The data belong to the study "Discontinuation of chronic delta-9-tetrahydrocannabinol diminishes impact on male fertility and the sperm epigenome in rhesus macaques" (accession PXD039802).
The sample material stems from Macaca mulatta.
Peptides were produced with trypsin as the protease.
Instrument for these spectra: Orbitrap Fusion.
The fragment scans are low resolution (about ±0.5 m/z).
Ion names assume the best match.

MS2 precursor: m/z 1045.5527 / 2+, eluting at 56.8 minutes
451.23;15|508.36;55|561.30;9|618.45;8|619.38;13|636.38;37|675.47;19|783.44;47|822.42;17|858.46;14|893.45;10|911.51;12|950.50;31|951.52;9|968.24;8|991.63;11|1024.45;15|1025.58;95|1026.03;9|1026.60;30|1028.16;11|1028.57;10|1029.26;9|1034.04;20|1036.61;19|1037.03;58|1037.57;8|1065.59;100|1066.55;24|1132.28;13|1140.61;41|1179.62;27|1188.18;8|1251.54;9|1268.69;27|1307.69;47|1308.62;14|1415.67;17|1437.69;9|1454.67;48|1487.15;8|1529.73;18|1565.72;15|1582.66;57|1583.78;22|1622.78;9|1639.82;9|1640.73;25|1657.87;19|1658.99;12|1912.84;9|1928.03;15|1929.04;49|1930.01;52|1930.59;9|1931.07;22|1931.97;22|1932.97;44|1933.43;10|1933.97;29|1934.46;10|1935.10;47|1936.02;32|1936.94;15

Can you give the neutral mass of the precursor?
Mass (neutral) 2089.091 Da, computed as (m/z − 1.00728) × 2.

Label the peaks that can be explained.
y1+ (451.23); y2+ (508.36); y3+ (636.38); y4+ (783.44); y5+ (911.51); y6+ (1025.58); y7+ (1140.61); y8+ (1268.69); y9+ (1415.67); y10+ (1529.73); y11+ (1657.87); b2+ (561.30); b3+ (675.47); b4+ (822.42); b5+ (950.50); b6+ (1065.59); b7+ (1179.62); b8+ (1307.69); b9+ (1454.67); b10+ (1582.66); b11+ (1639.82); y3-H2O+ (618.45); y3-NH3+ (619.38); y5-H2O+ (893.45); y8-NH3+ (1251.54); y11-NH3+ (1640.73); b9-NH3+ (1437.69); b10-NH3+ (1565.72); b11-NH3+ (1622.78); precursor-H2O++ (1037.03); b5+ isotope (951.52); b6+ isotope (1066.55); b8+ isotope (1308.62); b10+ isotope (1583.78); y11+ isotope (1658.99)

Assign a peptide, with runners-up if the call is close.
{"(+304.21)-QQNFQDNQFQGK(+304.21)": "99%"}

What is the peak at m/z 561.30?
The peak at m/z 561.30 is assigned to b2+, which represents the first 2 residues (QQ), charge 1+.